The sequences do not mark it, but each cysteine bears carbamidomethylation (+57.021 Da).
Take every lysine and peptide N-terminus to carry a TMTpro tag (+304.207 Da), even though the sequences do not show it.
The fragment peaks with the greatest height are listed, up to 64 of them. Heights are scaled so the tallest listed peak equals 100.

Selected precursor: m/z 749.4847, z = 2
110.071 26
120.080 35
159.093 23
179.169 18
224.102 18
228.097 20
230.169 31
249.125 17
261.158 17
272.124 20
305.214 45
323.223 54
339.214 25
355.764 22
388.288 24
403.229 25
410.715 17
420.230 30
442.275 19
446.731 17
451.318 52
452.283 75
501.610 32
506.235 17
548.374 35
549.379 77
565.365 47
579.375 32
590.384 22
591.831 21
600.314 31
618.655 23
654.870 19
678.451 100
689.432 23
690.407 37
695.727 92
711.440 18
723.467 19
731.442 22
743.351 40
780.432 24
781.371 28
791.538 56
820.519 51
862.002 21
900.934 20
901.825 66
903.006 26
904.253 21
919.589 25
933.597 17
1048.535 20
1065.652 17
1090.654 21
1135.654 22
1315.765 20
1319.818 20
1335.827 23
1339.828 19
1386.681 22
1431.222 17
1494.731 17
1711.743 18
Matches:
1) FLLLQQK - 99%
Modified residues: only the fixed ones | Molecular formula: C59[13C]14H122N12[15N]4O16 | Calculated monoisotopic mass: 1496.9576 Da | Share of listed intensity explained: 30% | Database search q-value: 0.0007 | Precursor neutral mass: 1496.955 Da | Stretches of unproven order: none
Peaks accounted for: 451.318 (y(1) +K), 579.375 (y(2) +Q), 820.519 (y(4) +LQ), 933.597 (y(5) +L), 452.283 (b(1) +F), 565.365 (b(2) +L), 678.451 (b(3) +L), 791.538 (b(4) +L), 919.589 (b(5) +Q), 690.407 (y(3)-NH3), 120.080 (imm. F), 305.214 (tag ion)

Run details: Sample origin: Homo sapiens. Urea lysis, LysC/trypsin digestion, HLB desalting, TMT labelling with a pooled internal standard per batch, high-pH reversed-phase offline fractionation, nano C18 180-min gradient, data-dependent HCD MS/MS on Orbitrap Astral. Conditions of this sample: run type: fraction series; material: spinal cord tissue; extract: high-pH reversed-phase peptide fraction; fraction: 54. Digestion: trypsin. Instrument and fragmentation method: Orbitrap Astral, HCD.